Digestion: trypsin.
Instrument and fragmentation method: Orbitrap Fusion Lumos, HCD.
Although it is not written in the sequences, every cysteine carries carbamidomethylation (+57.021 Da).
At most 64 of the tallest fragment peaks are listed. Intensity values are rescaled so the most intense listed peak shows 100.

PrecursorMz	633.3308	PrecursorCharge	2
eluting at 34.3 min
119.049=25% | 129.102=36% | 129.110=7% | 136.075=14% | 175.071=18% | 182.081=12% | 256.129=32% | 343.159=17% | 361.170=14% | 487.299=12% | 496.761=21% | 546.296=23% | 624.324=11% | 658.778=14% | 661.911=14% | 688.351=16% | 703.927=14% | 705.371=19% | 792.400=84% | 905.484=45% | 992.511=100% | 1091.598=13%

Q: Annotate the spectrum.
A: 487.30 is y4; 705.37 is y5; 792.40 is y6; 905.48 is y7; 992.51 is y8; 496.76 is y8++; 546.30 is y9++; 175.07 is b2; 361.17 is b4; 129.10 is y1-H2O; 256.13 is b3-H2O; 343.16 is b4-H2O; 624.32 is parent-H2O++

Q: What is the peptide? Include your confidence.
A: SSVSLSW[+31.9898]SRPK (confidence 90%)